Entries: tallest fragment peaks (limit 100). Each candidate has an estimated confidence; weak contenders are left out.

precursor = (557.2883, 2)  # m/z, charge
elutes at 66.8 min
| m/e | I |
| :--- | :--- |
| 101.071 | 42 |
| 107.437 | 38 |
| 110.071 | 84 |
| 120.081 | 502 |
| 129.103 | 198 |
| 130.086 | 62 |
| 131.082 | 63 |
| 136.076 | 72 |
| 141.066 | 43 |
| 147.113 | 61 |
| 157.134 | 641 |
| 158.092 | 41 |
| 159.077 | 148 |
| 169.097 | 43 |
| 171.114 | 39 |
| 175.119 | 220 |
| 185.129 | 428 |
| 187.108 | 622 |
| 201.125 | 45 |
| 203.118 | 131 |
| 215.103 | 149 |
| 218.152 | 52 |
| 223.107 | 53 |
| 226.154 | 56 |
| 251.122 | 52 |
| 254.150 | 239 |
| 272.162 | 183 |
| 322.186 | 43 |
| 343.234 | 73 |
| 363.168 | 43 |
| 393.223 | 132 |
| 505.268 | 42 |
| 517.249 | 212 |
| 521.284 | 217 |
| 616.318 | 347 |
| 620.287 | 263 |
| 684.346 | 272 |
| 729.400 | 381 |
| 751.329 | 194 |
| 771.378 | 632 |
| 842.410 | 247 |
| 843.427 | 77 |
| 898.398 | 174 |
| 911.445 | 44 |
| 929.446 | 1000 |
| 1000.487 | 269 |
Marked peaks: 929.45 y8, 157.13 a2, 771.38 y6, 120.08 immonium F, 185.13 b2, 684.35 y5, 1000.49 y9, 842.41 y7, 254.15 b3-18, 175.12 y1, 521.28 y4, 272.16 b3, 159.08 int(AS), 393.22 y3, 136.08 immonium Y, 131.08 int(AS-28), 911.45 y8-18, 363.17 int(YQA), 322.19 y2, 141.07 int(AS-18), 101.07 immonium Q, 158.09 y1-17
Call: LASASYQAFR
Assignment confidence: very high
Competing matches: none
Mods: none
Formula: C50H76N14O15
Theoretical neutral mass: 1112.5615 Da
Intensity explained: 62%
Observed mass: 1112.562 Da

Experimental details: Digestion was done with trypsin. MS used: Q Exactive.